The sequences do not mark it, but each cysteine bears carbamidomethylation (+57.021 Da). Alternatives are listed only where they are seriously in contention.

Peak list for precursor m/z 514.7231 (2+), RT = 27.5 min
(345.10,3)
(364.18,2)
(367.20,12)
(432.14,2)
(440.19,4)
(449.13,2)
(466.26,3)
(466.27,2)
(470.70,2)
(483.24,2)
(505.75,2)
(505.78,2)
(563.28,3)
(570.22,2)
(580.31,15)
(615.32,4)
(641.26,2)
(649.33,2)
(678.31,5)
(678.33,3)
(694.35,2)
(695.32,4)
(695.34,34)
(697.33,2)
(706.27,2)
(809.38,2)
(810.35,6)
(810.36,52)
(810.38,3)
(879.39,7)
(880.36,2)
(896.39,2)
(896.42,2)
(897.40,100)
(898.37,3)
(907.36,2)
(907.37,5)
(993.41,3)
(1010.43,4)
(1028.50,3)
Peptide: MSDN[Deamidated]NVGYK
Conf.: confident
Chemical formula: C42H65N11O17S; Theoretical neutral mass: 1027.4281 Da; Intensity explained: 78%; Bonds covered: 6 of 8; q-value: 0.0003; Order not shown by the fragments: G7-K9
Fragment matches: 345.10 (int DN[Deamidated]N) | 367.20 (y3) | 432.14 (int SDN[Deamidated]N) | 440.19 (y8-18^2+) | 449.13 (b4) | 466.26 (y4) | 563.28 (y5-17) | 580.31 (y5) | 678.31 (y6-17) | 695.34 (y6) | 810.36 (y7) | 879.39 (y8-18) | 880.36 (y8-17) | 897.40 (y8)

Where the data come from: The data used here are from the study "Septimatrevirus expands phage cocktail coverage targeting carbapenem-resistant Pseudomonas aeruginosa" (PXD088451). Peptides were generated by digestion with trypsin. Acquisition was done on timsTOF HT.